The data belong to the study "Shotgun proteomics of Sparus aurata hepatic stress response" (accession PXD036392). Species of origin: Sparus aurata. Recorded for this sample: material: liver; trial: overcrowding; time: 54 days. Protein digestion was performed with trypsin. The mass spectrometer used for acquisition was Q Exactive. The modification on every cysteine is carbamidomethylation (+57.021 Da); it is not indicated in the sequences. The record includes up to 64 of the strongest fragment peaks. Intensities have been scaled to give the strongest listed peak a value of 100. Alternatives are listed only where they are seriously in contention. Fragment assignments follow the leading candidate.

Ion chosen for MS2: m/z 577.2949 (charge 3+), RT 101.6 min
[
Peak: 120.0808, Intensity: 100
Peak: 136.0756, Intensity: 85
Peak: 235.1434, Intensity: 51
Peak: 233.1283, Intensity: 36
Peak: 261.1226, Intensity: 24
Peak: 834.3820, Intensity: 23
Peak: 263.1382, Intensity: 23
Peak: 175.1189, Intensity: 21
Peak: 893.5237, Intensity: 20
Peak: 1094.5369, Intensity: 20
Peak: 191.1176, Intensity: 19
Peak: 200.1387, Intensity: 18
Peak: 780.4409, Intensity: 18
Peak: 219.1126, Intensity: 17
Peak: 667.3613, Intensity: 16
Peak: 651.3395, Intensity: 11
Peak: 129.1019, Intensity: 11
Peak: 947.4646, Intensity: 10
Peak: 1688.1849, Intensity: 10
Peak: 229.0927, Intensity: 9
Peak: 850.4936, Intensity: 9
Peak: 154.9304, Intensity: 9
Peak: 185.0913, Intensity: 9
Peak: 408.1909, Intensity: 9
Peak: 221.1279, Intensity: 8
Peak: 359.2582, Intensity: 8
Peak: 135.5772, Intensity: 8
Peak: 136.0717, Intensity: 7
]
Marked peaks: Imm-F = 120.0808, Imm-Y = 136.0756, a2 = 235.1434, int PY-CO = 233.1283, int PY = 261.1226, y7 = 834.3820, b2 = 263.1382, y1 = 175.1189, y9 = 1094.5369, y8 = 947.4646, int PYF = 408.1909
Candidate: VYIPYFIANHYSSR
Estimated confidence: fairly high
PTMs: none; Formula: C83H116N20O21; Mass error: +0.3 ppm; Share of listed intensity explained: 66%; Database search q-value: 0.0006; Protein's organism: Sparus aurata; Residues the ladder does not order: V1-Y2, I3-Y5, A8-S13